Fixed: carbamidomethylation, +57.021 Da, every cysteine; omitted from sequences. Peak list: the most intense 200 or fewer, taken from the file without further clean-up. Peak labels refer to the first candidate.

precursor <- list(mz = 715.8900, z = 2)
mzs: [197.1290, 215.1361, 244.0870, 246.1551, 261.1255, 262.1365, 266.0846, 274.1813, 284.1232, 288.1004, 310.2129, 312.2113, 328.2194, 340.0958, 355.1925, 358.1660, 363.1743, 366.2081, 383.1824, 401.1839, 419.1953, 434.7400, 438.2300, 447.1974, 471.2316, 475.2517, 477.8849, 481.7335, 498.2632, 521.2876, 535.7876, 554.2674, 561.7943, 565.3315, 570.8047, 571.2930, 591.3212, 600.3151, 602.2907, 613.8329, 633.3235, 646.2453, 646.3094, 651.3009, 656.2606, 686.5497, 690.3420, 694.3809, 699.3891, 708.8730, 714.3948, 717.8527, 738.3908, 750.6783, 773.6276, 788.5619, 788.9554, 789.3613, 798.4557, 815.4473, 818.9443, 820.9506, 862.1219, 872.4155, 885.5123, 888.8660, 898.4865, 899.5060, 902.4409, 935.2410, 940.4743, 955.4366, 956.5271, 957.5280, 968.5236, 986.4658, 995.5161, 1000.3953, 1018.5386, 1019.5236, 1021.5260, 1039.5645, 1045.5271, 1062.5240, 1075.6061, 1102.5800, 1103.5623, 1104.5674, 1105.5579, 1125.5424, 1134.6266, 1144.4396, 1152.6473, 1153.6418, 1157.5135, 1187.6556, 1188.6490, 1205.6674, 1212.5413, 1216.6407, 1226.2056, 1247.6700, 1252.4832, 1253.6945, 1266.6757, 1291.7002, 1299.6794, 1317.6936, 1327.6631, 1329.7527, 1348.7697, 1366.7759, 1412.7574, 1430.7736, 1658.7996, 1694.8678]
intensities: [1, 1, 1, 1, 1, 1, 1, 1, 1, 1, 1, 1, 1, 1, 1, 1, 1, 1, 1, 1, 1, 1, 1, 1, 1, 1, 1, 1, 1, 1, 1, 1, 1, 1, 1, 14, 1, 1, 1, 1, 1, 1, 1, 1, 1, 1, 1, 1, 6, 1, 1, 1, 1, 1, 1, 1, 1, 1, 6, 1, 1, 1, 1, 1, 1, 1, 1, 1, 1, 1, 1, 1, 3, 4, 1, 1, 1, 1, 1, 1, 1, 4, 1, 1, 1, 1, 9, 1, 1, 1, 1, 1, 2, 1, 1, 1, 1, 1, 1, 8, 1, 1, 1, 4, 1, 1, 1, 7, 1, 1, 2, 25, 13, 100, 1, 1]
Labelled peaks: 571.2930 is y5; 699.3891 is y6; 798.4557 is y7; 899.5060 is y8; 956.5271 is y9; 1103.5623 is y10; 1216.6407 is y11; 1317.6936 is y12; 215.1361 is b2; 328.2194 is b3; 633.3235 is b6; 554.2674 is y5-17; 1039.5645 is y10-64; 1152.6473 is y11-64; 600.3151 is y11-17^2; 1253.6945 is y12-64; 1299.6794 is y12-18; 197.1290 is b2-18; 310.2129 is b3-18; 1430.7736 is precursor; 419.1953 is int(TIM(+15.99)G); 957.5280 is y9 13C; 1104.5674 is y10 13C; 1153.6418 is y11-64 13C
Assignment: ITIM(+15.99)GTVKPNANR
Est. probability: 0.99
Chemical formula: C60H107N19O19S
Mass error: -4.0 ppm
Matched intensity: 63%
Protein: Galectin-3 (Lgals3, P16110)
Neutral mass: 1429.765 Da

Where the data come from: Organism: Mus musculus. Recorded for this sample: treatment: proximity-dependent biotinylation of Lima1 interactors; extract: anti-biotin antibody enrichment of biotinylated peptides. Proteolytic enzyme: trypsin. Run on timsTOF Pro. Charge deconvolution was applied to those fragments whose charge was readable.